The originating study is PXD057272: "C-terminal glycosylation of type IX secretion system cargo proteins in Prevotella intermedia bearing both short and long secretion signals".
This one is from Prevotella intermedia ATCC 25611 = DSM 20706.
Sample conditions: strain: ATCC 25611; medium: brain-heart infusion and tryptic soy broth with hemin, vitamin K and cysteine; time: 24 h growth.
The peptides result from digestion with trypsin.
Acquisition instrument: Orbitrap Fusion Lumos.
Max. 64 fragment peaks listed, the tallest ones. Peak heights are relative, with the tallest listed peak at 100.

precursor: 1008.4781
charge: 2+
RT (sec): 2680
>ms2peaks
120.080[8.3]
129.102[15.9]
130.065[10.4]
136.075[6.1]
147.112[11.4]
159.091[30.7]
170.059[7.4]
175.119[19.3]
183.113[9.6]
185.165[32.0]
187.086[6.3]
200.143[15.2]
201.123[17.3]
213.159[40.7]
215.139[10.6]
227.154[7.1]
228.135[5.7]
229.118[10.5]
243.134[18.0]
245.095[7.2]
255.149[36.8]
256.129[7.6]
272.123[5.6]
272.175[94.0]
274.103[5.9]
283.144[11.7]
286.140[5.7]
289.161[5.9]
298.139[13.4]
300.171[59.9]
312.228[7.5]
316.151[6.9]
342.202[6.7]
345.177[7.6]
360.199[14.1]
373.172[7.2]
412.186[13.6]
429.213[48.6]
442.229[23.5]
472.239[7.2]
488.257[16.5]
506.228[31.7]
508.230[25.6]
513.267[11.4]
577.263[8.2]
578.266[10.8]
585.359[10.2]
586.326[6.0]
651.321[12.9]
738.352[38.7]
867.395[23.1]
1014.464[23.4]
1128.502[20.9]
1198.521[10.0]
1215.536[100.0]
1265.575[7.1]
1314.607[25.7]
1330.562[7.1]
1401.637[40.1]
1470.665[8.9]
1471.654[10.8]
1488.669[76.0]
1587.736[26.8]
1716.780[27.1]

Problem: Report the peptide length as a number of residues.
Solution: 17 amino acid residues.

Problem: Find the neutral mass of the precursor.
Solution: Neutral mass = 2 × (m/z − 1.00728) = 2014.942 Da.

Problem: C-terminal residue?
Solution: Arginine, i.e. R.

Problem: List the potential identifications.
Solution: WLEVSSVSNFESYQANR
Certainty: 0.99

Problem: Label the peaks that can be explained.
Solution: imm F 120.080, imm Y 136.075, imm W 159.091, y1 175.119, int. EV-CO 201.123, int. LE-CO 215.139, int. EV 229.118, int. LE 243.134, a2 272.175, y2 289.161, int. EVS-H2O 298.139, b2 300.171, int. EVS 316.151, int. LEV 342.202, y3 360.199, b3 429.213, y4 488.257, y5 651.321, y6 738.352, y7 867.395, y8 1014.464, y9 1128.502, y10-NH3 1198.521, y10 1215.536, y11 1314.607, y12 1401.637, y13-H2O 1470.665, y13-NH3 1471.654, y13 1488.669, y14 1587.736, y15 1716.780

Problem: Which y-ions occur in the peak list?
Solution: y1, y2, y3, y4, y5, y6, y7, y8, y9, y10, y11, y12, y13, y14 and y15.

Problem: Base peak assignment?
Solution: That peak, m/z 1215.536, is y10: the last 10 residues (SNFESYQANR), charge 1+.